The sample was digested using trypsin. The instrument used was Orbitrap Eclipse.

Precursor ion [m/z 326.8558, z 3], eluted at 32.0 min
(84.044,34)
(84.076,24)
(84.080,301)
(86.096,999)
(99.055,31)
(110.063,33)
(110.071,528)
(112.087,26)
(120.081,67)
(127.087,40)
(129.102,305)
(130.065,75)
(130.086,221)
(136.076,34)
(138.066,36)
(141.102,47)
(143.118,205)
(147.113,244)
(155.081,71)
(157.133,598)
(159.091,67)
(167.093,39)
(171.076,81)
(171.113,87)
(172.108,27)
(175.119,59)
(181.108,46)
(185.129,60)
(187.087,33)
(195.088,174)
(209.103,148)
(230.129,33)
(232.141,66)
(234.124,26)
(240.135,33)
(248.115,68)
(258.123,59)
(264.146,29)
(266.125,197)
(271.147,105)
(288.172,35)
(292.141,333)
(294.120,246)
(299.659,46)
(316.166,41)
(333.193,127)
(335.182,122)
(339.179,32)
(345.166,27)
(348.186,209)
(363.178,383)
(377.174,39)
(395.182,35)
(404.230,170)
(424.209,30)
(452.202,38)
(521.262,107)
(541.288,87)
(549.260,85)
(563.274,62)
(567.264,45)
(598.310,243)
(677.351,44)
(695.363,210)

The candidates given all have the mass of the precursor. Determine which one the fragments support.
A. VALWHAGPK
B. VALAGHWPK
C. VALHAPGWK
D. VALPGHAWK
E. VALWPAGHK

Candidate D: VALPGHAWK. b and y ions with a match: 4 for A, 4 for B, 5 for C, 11 for D and 4 for E.

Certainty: very high
Annotation: 86.096 (imm. L/I); 157.133 (internal AL-CO); 110.071 (imm. H); 363.178 (internal PGHA); 292.141 (internal PGH); 129.102 (y1-H2O); 84.080 (imm. K-NH3); 147.113 (y1); 598.310 (y5); 130.086 (y1-NH3); 695.363 (y6); 348.186 (y6(2+)); 143.118 (a2); 266.125 (internal GHA); 195.088 (internal GH); 404.230 (y3); 209.103 (internal HA); 333.193 (y2); 271.147 (y4(2+)); 171.113 (b2); 541.288 (y4); 549.260 (internal PGHAW); 155.081 (internal PG); 159.091 (imm. W); 185.129 (internal AL); 258.123 (internal AW); 299.659 (y5(2+)); 181.108 (internal HA-CO); 316.166 (y2-NH3); 127.087 (internal PG-CO); 167.093 (internal GH-CO); 452.202 (internal GHAW); 395.182 (internal HAW); 288.172 (b6(2+)); 230.129 (internal AW-CO)